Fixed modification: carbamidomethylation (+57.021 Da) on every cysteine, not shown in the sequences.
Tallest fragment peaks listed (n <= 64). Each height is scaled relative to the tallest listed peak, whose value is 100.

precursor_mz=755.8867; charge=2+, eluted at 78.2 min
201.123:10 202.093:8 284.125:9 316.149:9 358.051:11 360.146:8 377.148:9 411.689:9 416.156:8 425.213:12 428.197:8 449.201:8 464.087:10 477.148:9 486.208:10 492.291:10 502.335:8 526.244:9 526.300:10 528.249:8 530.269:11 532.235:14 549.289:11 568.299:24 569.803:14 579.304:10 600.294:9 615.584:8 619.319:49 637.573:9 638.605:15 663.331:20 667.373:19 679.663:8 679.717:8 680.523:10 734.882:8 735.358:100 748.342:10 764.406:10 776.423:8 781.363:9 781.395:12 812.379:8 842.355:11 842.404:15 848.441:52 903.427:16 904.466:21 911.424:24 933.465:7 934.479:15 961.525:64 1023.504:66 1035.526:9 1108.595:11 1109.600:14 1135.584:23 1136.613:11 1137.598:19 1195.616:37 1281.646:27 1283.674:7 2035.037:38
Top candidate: TDVSFLLDASSLSR
Probability: 0.90
Mods: none
Calculated mass: 1509.7675 Da
Intensity explained: 32%
Cleavages seen: 6 of 13
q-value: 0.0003
Source protein: Integrin subunit alpha 4 (ITGA4, F1MEF6)
Position in protein: 724-737
Species: Bos taurus
Stretches of unproven order: T1-V3, D8-A9, S10-R14
Identified fragments:
mz,ion
316.149,b3
449.201,internal-DVSF
532.235,b5-H2O
549.289,y5
663.331,b6
735.358,y7
776.423,b7
848.441,y8
961.525,y9
1108.595,y10
1109.600,y10 iso1
1195.616,y11

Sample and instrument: Material from Bos taurus was analysed. The sample was digested using trypsin. The mass spectrometer was timsTOF.